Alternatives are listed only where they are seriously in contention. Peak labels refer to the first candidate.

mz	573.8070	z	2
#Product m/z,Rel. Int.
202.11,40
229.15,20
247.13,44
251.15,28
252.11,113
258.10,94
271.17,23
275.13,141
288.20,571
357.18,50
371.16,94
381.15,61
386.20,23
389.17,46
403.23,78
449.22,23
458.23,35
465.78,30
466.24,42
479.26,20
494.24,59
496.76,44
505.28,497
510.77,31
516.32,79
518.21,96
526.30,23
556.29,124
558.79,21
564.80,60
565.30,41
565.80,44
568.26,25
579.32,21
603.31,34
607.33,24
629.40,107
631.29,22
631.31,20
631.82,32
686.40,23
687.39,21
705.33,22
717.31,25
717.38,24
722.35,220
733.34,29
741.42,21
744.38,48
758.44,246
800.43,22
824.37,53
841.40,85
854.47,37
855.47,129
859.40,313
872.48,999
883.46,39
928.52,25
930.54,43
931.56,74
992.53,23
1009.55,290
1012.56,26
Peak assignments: y2 = 288.20 | y3 = 403.23 | y4 = 516.32 | y5 = 629.40 | y6 = 758.44 | y7 = 872.48 | y8 = 1009.55 | y8 2+ = 505.28 | b2 = 275.13 | b3 = 389.17 | b4 = 518.21 | b5 = 631.29 | b6 = 744.38 | b7 = 859.40 | y3-NH3 = 386.20 | y6-NH3 = 741.42 | y7-H2O = 854.47 | y7-NH3 = 855.47 | y8-NH3 = 992.53 | y8-NH3 2+ = 496.76 | b3-H2O = 371.16 | b7-H2O = 841.40 | a2 = 247.13 | a5 = 603.31 | precursor-H2O 2+ = 564.80 | precursor-NH3 2+ = 565.30 | internal HN = 252.11 | internal NEL = 357.18 | internal HNE = 381.15 | internal HNEL = 494.24 | precursor-NH3 2+ M+1 = 565.80
Candidate: HHNELLDLR (0.99)
Mods: none | Chemical formula: C49H79N17O15 | Monoisotopic mass: 1145.5942 Da | Bonds covered: 7 of 8 | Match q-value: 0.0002

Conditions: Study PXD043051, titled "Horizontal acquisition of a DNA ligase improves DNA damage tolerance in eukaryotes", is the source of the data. The sample comes from Adineta vaga. Digestion enzyme: trypsin. The mass spectrometer was timsTOF Pro.